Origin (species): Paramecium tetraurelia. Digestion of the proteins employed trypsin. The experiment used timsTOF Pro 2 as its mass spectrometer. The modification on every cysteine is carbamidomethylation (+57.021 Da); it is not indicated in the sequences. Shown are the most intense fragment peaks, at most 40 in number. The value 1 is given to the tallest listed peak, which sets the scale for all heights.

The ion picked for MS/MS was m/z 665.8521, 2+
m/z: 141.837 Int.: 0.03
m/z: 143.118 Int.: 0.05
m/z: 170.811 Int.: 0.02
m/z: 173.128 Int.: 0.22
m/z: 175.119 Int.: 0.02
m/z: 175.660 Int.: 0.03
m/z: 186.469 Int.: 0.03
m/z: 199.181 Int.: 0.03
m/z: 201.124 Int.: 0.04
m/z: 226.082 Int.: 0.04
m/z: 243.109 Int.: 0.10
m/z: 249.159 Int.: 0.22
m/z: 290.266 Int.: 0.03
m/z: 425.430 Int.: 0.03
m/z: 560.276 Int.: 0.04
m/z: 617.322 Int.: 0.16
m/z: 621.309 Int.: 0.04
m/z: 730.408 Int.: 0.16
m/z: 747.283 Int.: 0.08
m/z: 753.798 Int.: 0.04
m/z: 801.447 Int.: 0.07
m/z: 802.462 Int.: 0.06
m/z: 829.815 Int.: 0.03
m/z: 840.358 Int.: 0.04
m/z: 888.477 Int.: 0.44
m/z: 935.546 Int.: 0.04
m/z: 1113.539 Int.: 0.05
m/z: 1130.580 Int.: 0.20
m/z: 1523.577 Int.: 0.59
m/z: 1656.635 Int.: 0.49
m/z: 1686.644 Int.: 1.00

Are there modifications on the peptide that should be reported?
The answer is no.

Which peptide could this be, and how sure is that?
1. SINQSALAEELR	0.99

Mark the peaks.
* 173.128 = a2
* 175.119 = y1
* 201.124 = b2
* 617.322 = y5
* 730.408 = y6
* 801.447 = y7
* 888.477 = y8
* 1130.580 = y10

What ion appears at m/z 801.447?
At m/z 801.447 the ion is y7, which denotes the last 7 residues (ALAEELR), charge 1+.

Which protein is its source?
V-type proton ATPase subunit a (vata2_2, Q3SDD0), residues 716 to 727; the same sequence is also encoded elsewhere (other genes: 2).

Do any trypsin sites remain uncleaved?
No missed sites.

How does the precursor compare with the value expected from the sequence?
The theoretical value, m/z 665.8517, yields a relative error of +0.6 ppm.